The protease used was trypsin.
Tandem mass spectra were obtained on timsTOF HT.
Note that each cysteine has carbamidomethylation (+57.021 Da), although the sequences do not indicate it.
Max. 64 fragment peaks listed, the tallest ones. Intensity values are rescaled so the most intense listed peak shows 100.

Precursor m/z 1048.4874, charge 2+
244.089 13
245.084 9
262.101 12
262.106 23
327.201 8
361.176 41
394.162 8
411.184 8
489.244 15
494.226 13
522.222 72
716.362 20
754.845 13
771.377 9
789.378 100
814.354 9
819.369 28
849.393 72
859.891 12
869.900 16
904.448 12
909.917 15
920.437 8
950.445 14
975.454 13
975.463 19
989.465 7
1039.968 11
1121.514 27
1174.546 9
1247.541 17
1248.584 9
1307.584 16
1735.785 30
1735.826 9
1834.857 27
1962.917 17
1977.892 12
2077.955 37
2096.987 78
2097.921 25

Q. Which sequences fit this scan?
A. YTEQPGIWNGTPYEVVQD
Reliability: almost certain, 99%

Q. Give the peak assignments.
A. 262.101 = y2, 361.176 = y3, 849.393 = y7, 950.445 = y8, 1121.514 = y10, 1307.584 = y11, 394.162 = b3, 522.222 = b4, 789.378 = b7, 975.454 = b8, 1735.785 = b15, 1834.857 = b16, 1962.917 = b17, 244.089 = y2-H2O, 989.465 = y9-H2O, 771.377 = b7-H2O, 494.226 = a4, 1039.968 = p-NH3++, 327.201 = internal-VVQ, 716.362 = internal-PYEVVQ

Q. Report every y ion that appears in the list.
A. y2, y3, y7, y8, y10 and y11.